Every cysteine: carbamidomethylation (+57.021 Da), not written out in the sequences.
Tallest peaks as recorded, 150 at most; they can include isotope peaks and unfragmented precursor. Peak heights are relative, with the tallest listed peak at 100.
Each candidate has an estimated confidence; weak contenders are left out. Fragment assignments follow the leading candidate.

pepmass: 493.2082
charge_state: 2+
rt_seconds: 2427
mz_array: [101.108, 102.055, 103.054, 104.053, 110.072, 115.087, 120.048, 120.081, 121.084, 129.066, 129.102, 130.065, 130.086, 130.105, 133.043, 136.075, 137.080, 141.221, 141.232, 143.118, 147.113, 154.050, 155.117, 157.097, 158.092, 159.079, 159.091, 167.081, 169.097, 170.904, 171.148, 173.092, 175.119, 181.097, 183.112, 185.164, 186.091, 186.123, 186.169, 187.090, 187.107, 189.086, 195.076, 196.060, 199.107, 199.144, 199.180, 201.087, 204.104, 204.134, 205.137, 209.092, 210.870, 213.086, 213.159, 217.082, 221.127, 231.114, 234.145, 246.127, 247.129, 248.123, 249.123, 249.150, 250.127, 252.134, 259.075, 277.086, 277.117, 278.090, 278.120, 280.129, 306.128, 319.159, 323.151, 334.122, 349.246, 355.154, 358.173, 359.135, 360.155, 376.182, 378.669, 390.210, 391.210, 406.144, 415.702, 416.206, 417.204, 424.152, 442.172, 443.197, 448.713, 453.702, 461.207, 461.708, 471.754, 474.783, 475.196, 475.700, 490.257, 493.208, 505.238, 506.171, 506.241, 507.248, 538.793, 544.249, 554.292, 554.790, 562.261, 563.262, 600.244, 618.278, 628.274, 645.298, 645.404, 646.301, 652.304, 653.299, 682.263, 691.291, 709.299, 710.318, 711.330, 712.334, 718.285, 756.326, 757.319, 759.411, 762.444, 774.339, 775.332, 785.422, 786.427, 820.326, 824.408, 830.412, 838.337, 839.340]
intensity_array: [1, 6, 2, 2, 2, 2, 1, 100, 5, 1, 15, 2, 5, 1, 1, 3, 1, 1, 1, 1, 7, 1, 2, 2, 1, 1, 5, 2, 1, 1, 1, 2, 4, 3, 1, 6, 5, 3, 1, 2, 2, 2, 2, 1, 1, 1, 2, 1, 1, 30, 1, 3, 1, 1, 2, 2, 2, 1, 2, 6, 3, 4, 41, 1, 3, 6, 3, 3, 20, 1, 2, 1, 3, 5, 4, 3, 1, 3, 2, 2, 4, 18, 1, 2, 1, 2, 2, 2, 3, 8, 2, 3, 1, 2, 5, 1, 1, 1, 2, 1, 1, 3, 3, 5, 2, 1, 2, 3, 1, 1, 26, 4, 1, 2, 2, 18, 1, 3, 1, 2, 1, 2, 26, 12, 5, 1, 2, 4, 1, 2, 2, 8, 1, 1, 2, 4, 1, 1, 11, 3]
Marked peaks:
- y1, 147.113
- y2, 204.134
- y3, 319.159
- y4, 376.182
- y5, 562.261
- y6, 709.299
- y6 2+, 355.154
- y7, 838.337
- b2, 277.117
- b3, 424.152
- y1-H2O, 129.102
- y1-NH3, 130.086
- y2-H2O, 186.123
- y2-NH3, 187.107
- y4-H2O, 358.173
- y5-H2O, 544.249
- y6-CH4SO, 645.298
- y6-H2O, 691.291
- y6-CH4SO 2+, 323.151
- y7-CH4SO, 774.339
- y7-H2O, 820.326
- b3-CH4SO, 360.155
- b3-H2O, 406.144
- b6-CH4SO, 718.285
- a2, 249.123
- parent-CH4SO 2+, 461.207
- parent 2+, 493.208
- int EM(+15.99)-H2O, 259.075
- int EM(+15.99), 277.086
- int M(+15.99)W-CO, 306.128
- int M(+15.99)W, 334.122
- int WGD, 359.135
- int M(+15.99)WGD, 506.171
- Imm-K, 101.108
- Imm-E, 102.055
- Imm-M, 104.053
- Imm-F, 120.081
- Imm-W, 159.091
- Imm-F isotope, 121.084
- y1-H2O isotope, 130.105
- y2 isotope, 205.137
- a2 isotope, 250.127
- int EM(+15.99) isotope, 278.090
- b2 isotope, 278.120
- parent-CH4SO 2+ isotope, 461.708
- y5 isotope, 563.262
- y6-CH4SO isotope, 646.301
- y7 isotope, 839.340
Candidates:
1) FEM(+15.99)WGDGK (99%)
PTMs: oxidation on M3; Monoisotopic mass: 984.4011 Da; Mass error: +0.7 ppm; Share of listed intensity explained: 71%; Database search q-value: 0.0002; Species: Marchantia polymorpha; Residues the ladder does not order: none

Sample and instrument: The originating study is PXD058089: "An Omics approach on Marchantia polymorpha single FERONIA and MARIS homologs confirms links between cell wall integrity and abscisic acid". In terms of species, the sample is from Marchantia polymorpha. Experimental condition: run type: fraction series; material: thallus with rhizoids; pooled conditions: Tak-1, Tak-2, Mpfer-1, Mpmri-1; extract: strong cation exchange fractionation; fraction: SCX fraction 7. Protein digestion was performed with trypsin. Instrument = Q Exactive Plus; fragmentation = HCD.